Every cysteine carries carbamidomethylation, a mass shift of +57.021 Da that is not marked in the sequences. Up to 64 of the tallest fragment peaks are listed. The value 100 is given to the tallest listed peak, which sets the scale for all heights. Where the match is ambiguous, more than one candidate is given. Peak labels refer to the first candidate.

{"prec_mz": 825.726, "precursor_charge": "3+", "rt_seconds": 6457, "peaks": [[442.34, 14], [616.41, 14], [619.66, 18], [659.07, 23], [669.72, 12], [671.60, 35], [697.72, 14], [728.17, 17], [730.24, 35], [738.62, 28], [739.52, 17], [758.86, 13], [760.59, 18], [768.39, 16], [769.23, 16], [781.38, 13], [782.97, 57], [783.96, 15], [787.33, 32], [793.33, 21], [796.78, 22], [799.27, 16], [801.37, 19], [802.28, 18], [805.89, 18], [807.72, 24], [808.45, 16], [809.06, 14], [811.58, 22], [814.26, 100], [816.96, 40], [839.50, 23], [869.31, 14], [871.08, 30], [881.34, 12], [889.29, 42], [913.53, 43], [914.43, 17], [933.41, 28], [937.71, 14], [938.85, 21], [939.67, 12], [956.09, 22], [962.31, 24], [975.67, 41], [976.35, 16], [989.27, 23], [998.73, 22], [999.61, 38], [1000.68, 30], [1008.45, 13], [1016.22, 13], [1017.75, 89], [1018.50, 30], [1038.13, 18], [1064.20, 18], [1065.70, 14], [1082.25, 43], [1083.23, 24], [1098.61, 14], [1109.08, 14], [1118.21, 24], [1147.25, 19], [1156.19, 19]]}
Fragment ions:
738.62	y6
839.50	y7
999.61	y8
1098.61	y9
889.29	y15++
938.85	y16++
989.27	y17++
1017.75	y18++
1082.25	y19++
442.34	b4
814.26	b8
730.24	b14-H2O++
739.52	y6 M+1
1000.68	y8 M+1
Peptide: [Formyl]-VNAEGTVDTVFSEVCTYLDSLK (probable)
Chemical formula: C107H167N25O40S
Theoretical neutral mass: 2474.1523 Da
Bonds covered: 10 of 21
Protein match: Adenylate kinase isoenzyme 1 (Ak1, Q9R0Y5)
Position in protein: 173-194
Neutral mass: 2474.156 Da
Residues the ladder does not order: V1-A3, T9-E13, Y17-K22

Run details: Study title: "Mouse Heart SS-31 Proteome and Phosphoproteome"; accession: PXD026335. The material is from Mus musculus. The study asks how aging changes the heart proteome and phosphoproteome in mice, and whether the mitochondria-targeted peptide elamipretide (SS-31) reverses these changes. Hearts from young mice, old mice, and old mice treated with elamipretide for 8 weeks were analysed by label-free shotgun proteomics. Sample details: material: heart; extract: phosphopeptide enrichment (Fe-IMAC); method: LTQ Orbitrap Velos, CID ion trap MS/MS. The sample was digested using trypsin. MS/MS fragmentation: CID. Low-resolution MS/MS; allow 0.5 m/z on fragment masses.